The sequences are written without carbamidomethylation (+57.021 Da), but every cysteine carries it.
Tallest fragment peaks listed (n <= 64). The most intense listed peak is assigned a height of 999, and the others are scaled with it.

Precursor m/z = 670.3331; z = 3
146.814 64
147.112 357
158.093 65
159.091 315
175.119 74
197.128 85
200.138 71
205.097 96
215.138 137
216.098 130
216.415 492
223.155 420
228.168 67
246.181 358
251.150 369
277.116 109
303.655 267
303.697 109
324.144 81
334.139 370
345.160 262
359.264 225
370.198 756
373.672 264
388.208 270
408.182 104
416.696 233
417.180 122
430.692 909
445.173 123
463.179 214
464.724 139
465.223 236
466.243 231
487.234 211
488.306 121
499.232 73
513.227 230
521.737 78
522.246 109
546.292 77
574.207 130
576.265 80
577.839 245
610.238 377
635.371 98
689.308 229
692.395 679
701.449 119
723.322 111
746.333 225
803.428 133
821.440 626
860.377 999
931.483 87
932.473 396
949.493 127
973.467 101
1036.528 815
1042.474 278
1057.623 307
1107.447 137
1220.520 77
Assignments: 147.11 (y1) | 159.09 (Imm-W) | 205.10 (int. GF) | 216.10 (int. SQ) | 223.16 (a2) | 228.17 (y2-H2O) | 246.18 (y2) | 251.15 (b2) | 277.12 (int. FE) | 324.14 (int. HW) | 334.14 (int. EGF) | 345.16 (b5^2) | 359.26 (y3) | 370.20 (b3-H2O) | 373.67 (b6^2) | 388.21 (b3) | 430.69 (b7^2) | 463.18 (int. EGFE) | 466.24 (y8-H2O^2) | 487.23 (b8^2) | 488.31 (y4) | 635.37 (y5) | 689.31 (b5) | 692.40 (y6) | 746.33 (b6) | 803.43 (y7-H2O) | 821.44 (y7) | 860.38 (b7) | 931.48 (y8-H2O) | 932.47 (y8-NH3) | 949.49 (y8) | 973.47 (b8) | 1036.53 (y9) | 1042.47 (b9-H2O)
Interpretation: HIHWDGNLSQEGFEIVK (99%)
Modified residues: none
Molecular formula: C91H133N25O27
Explained intensity: 71%
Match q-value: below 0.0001
Species: Streptococcus mutans
Measured neutral mass: 2007.977 Da
Order taken from the database: H1-I2, W4-D5

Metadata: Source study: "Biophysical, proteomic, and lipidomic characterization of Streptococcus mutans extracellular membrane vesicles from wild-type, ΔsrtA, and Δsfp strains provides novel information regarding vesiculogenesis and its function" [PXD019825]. Taxon: Streptococcus mutans serotype C. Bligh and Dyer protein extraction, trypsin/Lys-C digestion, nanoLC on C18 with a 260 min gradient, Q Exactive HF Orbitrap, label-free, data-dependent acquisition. Recorded for this sample: material: cytoplasmic membrane; medium: Terleckyj defined medium; genotype: wild type. The digestion used trypsin. The spectra were recorded on Q Exactive HF.